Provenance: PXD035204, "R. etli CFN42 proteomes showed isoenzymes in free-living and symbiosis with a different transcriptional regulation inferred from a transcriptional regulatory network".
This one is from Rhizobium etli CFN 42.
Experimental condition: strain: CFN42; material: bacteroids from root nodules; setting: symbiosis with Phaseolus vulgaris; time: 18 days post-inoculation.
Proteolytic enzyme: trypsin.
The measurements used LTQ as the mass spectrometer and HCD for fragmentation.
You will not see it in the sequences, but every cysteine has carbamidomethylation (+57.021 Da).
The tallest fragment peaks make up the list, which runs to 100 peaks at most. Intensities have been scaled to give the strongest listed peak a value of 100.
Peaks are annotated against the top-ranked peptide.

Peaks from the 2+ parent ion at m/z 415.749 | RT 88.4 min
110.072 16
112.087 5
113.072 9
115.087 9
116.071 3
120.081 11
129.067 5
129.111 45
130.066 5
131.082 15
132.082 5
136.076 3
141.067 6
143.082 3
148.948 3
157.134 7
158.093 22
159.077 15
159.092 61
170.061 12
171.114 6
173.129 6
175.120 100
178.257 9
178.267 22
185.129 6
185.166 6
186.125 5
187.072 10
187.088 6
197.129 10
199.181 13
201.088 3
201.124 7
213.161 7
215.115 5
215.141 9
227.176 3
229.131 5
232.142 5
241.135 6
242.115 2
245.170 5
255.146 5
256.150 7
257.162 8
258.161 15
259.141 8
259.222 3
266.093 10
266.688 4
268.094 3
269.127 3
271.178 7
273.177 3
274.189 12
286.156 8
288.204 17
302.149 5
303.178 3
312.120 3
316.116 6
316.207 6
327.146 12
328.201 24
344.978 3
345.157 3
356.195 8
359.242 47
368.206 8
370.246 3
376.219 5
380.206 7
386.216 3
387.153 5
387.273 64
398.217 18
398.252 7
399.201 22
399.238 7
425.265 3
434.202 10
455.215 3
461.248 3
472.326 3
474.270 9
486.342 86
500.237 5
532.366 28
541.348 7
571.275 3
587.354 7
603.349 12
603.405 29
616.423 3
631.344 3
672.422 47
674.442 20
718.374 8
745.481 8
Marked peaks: y1 +R at 175.120; y2 +V at 274.189; y3 +I at 387.273; y4 +V at 486.342; y5 +W at 672.422; b2 +GT at 159.077; b3 +W at 345.157; y1-NH3 at 158.093; y2-NH3 at 257.162; y3-NH3 at 370.246; y5-NH3^2 at 328.201; b2-H2O at 141.067; b3-H2O at 327.146; a2 at 131.082; internal VI-CO at 185.166; internal VI at 213.161; internal WV-CO at 258.161; internal WV at 286.156; internal WVI at 399.238; imm R-NH3 at 112.087; imm W at 159.092
Match: GTWVIVR - fairly high, 95%
Mods: none
Chemical formula: C39H63N11O9
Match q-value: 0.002
Taxon: Rhizobium etli
Measured neutral mass: 829.483 Da
Residues the ladder does not order: G1-T2